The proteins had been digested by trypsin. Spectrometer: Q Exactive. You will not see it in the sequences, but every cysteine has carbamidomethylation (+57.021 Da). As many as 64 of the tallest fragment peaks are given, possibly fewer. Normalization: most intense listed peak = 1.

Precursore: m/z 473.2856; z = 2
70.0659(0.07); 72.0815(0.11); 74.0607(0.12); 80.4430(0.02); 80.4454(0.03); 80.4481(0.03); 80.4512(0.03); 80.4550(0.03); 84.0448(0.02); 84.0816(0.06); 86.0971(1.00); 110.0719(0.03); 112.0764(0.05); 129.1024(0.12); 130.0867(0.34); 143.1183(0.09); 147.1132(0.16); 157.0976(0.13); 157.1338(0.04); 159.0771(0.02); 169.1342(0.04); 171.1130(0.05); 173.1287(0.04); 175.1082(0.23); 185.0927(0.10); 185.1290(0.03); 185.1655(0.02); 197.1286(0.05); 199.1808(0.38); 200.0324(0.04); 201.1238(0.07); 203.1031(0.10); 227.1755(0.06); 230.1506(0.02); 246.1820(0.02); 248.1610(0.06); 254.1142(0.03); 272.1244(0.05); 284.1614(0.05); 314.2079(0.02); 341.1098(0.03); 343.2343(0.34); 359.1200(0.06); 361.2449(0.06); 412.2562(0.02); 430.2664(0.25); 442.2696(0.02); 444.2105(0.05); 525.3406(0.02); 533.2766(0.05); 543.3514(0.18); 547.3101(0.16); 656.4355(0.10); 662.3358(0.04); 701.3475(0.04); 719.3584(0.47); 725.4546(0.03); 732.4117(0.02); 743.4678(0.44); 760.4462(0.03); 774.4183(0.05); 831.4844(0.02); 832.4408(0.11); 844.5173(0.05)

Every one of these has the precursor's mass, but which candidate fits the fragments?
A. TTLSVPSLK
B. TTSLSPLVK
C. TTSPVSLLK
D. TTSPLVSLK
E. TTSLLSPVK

E, i.e. TTSLLSPVK. Count the b and y ions that match: 5 for A, 7 for B, 5 for C, 5 for D and 9 for E.

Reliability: confident
Marked peaks: P immonium at 70.07, V immonium at 72.08, a1 at 74.06, K-NH3 immonium at 84.08, L/I immonium at 86.10, y1-H2O at 129.10, y1-NH3 at 130.09, y1 at 147.11, int(PV-CO) at 169.13, int(SL-CO) at 173.13, a2 at 175.11, b2-H2O at 185.09, int(PV) at 197.13, int(LL-CO) at 199.18, int(SL) at 201.12, b2 at 203.10, int(LL) at 227.18, y2 at 246.18, b3-H2O at 272.12, int(SPV) at 284.16, int(SLL) at 314.21, y3 at 343.23, y4-H2O at 412.26, y4 at 430.27, y5-H2O at 525.34, y5 at 543.35, y6 at 656.44, y7-H2O at 725.45, y7 at 743.47, y8 at 844.52